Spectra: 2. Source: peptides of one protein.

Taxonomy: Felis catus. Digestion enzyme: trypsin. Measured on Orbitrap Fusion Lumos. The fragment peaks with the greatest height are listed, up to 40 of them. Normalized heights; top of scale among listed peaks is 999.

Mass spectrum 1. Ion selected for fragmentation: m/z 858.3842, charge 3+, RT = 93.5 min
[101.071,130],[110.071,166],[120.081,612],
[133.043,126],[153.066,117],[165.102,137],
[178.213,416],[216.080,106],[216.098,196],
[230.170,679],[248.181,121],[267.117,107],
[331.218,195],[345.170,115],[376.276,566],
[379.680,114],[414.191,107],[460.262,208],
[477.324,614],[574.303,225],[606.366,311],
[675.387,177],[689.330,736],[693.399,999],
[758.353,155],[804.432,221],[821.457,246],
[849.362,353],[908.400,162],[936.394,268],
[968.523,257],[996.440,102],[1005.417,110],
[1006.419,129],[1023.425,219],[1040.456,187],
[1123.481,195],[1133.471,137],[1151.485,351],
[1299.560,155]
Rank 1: [+229.1629]-TENDC[+57.0215]SSQFC[+57.0215]M[+15.9949]FQSETK[+229.1629]
Posterior probability: 99%
Runners-up: none close
What each peak is: 101.071 is imm. Q | 120.081 is imm. F | 133.043 is imm. C(cam) | 216.098 is SQ internal | 230.170 is intact tag | 331.218 is b1 | 376.276 is y1 | 460.262 is b2 | 477.324 is y2 | 574.303 is b3 | 606.366 is y3 | 675.387 is y4-H2O | 689.330 is b4 | 693.399 is y4 | 804.432 is y5-NH3 | 821.457 is y5 | 849.362 is b5 | 908.400 is a6 | 936.394 is b6 | 968.523 is y6 | 1005.417 is b7-H2O | 1006.419 is b7-H2O isotope | 1023.425 is b7 | 1133.471 is b8-H2O | 1151.485 is b8

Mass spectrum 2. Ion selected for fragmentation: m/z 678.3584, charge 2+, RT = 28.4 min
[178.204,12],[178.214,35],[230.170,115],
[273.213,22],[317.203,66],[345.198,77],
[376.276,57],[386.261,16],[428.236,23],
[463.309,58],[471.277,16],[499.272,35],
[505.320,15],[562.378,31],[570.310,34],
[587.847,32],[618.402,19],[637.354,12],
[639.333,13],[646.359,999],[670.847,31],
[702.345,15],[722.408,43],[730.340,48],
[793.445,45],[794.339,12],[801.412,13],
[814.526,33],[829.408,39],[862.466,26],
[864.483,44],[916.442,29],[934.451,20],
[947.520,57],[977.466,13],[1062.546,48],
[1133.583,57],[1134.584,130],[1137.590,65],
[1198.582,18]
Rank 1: [+229.1629]-DM[+15.9949]AAC[+57.0215]VSK[+229.1629]
Posterior probability: 99%
Runners-up: none close
What each peak is: 230.170 is intact tag | 317.203 is a1 | 345.198 is b1 | 376.276 is y1 | 428.236 is b2-CH4SO | 463.309 is y2 | 499.272 is b3-CH4SO | 562.378 is y3 | 570.310 is b4-CH4SO | 646.359 is precursor-CH4SO++ | 722.408 is y4 | 730.340 is b5-CH4SO | 793.445 is y5 | 794.339 is b5 | 829.408 is b6-CH4SO | 864.483 is y6 | 916.442 is b7-CH4SO | 947.520 is y7-CH4SO

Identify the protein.
Serotransferrin (TF, A0ABI7XZV6).

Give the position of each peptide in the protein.
DMAACVSK (621-628), TENDCSSQFCMFQSETK (640-656).

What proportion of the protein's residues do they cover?
Coverage by residue: 25 of 708 (4%).